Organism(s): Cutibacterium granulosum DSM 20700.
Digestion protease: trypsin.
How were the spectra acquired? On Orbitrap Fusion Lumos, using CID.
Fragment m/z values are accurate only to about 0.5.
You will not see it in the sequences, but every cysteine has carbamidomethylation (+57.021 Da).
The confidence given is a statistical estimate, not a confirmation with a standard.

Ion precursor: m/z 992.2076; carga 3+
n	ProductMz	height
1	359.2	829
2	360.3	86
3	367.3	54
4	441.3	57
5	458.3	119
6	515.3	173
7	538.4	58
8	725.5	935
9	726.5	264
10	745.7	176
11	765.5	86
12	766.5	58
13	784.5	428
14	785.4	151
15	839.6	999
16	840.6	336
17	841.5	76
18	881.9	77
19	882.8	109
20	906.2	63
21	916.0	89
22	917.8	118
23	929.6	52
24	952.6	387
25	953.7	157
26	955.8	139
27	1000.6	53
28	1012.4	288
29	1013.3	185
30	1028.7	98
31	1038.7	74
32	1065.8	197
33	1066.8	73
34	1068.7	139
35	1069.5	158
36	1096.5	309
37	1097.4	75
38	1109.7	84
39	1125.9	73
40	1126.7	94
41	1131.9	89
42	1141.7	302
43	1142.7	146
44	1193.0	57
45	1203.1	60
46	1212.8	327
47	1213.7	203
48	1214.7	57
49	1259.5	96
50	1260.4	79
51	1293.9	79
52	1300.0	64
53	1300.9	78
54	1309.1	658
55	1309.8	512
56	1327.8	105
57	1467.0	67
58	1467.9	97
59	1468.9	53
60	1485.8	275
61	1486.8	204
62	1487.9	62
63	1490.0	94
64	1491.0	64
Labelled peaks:
  359.2 y3
  360.3 y3 iso1
  458.3 y4
  515.3 y5
  538.4 b5
  725.5 y7
  726.5 y7 iso1
  745.7 y14^2
  784.5 b7
  785.4 b7 iso1
  839.6 y8
  840.6 y8 iso1
  881.9 y17^2
  917.8 y18^2
  952.6 y9
  953.7 y9 iso1
  955.8 b18^2
  1000.6 a9
  1012.4 b19^2
  1028.7 b9
  1038.7 y20-H2O^2
  1065.8 y10
  1066.8 y10 iso1
  1068.7 b20^2
  1096.5 y21^2
  1125.9 b21^2
  1141.7 b10
  1142.7 b10 iso1
  1212.8 b11
  1213.7 b11 iso1
  1259.5 b24^2
  1293.9 y12
  1309.1 b25^2
  1327.8 b12
  1467.9 b14-H2O
  1468.9 b14-H2O iso1
  1485.8 b14
  1486.8 b14 iso1
  1490.0 y14
  1491.0 y14 iso1
ID: VLPVEDMPFLADGTPVDIILNPLGVPSR 99%
Calculated monoisotopic mass: 2973.5885 Da
Error: +4.2 ppm
Explained intensity: 80%
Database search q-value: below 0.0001
Taxon: Cutibacterium granulosum
Order not shown by the fragments: V1-E5, D6-M7, P8-F9, G13-T14, P15-V16, D17-I18, P22-L23, P26-R28